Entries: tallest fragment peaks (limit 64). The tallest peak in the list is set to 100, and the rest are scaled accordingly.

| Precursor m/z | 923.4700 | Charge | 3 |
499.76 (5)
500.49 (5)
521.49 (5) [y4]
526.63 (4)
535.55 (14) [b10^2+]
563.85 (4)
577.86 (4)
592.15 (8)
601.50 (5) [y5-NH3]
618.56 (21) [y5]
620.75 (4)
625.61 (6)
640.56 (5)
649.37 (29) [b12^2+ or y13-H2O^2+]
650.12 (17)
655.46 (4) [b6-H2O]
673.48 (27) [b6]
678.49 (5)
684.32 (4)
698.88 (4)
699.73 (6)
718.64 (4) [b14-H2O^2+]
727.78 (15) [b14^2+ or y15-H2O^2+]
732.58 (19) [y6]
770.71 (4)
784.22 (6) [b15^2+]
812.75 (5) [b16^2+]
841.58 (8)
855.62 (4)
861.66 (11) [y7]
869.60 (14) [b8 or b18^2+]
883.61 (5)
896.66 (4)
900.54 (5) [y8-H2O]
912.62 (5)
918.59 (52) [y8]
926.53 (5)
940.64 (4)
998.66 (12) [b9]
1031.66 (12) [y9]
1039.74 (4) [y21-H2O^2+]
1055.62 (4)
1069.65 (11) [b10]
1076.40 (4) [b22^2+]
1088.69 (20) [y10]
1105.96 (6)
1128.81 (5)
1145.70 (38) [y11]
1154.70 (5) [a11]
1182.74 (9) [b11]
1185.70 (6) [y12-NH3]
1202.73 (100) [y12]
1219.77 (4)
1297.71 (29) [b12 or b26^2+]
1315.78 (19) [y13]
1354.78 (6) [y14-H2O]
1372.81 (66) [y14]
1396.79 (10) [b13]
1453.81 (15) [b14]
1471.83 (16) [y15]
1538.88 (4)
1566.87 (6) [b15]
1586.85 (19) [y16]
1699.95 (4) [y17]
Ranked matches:
* TRKDGDPVEALDVGLGGGLGENPQFAR (0.99)
PTMs: none | Molecular formula: C118H190N36O41 | Theoretical neutral mass: 2767.3889 Da | Share of listed intensity explained: 82% | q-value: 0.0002 | Residues whose order the peaks leave open: T1-D6, P7-E9, Q24-R27

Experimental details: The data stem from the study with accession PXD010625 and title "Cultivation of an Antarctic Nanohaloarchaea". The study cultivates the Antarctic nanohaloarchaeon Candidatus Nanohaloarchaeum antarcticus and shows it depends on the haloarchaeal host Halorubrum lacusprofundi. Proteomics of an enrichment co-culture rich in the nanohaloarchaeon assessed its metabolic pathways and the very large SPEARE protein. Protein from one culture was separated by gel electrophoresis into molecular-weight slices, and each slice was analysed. Conditions of this sample: run type: fraction series; organism: Candidatus Nanohaloarchaeum antarcticus with Halorubrum lacusprofundi (enrichment co-culture); material: cells (whole cell protein extract); extract: SDS-PAGE gel slice, in-gel trypsin digest; fraction: gel slice 52-95 kDa. Protease used: trypsin. For these measurements the instrument was Orbitrap Fusion Lumos. Expect fragment mass errors of up to 0.5 m/z.